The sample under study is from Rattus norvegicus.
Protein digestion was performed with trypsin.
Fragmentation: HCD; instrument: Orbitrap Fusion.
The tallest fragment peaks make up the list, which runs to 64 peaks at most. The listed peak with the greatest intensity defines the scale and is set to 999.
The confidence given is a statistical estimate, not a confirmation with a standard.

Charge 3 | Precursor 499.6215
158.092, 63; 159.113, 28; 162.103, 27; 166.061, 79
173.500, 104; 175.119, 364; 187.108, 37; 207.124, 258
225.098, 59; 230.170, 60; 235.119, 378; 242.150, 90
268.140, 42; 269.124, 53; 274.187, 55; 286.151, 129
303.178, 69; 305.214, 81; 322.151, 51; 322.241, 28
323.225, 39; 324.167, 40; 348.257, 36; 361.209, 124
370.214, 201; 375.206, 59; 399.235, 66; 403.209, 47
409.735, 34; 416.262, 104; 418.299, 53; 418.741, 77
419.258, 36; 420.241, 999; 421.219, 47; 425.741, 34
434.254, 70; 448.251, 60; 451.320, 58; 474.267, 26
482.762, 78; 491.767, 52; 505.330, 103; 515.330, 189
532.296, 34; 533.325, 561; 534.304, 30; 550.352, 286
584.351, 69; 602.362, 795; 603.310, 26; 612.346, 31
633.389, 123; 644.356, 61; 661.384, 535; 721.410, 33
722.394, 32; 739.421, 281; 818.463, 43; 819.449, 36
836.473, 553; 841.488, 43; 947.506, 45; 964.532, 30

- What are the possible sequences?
  [+304.2071]-DLQPHSVIQR
Assignment confidence: 99%

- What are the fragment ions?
  * 175.12 = y1
* 303.18 = y2
* 416.26 = y3
* 515.33 = y4
* 602.36 = y5
* 739.42 = y6
* 370.21 = y6^2
* 836.47 = y7
* 418.74 = y7^2
* 964.53 = y8
* 420.24 = b1
* 533.33 = b2
* 661.38 = b3
* 448.25 = b5^2
* 491.77 = b6^2
* 158.09 = y1-17
* 286.15 = y2-17
* 399.24 = y3-17
* 584.35 = y5-18
* 721.41 = y6-18
* 722.39 = y6-17
* 361.21 = y6-18^2
* 818.46 = y7-18
* 819.45 = y7-17
* 409.74 = y7-18^2
* 947.51 = y8-17
* 644.36 = b3-17
* 532.30 = b7-18^2
* 505.33 = a2
* 633.39 = a3
* 159.11 = int. SV-28
* 187.11 = int. SV
* 207.12 = int. PH-28
* 225.10 = int. HS
* 235.12 = int. PH
* 242.15 = int. LQ
* 322.15 = int. PHS
* 324.17 = int. HSV
* 421.22 = int. PHSV
* 534.30 = int. PHSVI
* 305.21 = tag ion

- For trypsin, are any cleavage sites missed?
  None.

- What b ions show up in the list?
  b1, b2, b3, b5 and b6.

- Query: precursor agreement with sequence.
  Error -0.3 ppm vs. calculated m/z 499.6217.

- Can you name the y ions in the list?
  y1, y2, y3, y4, y5, y6, y7 and y8.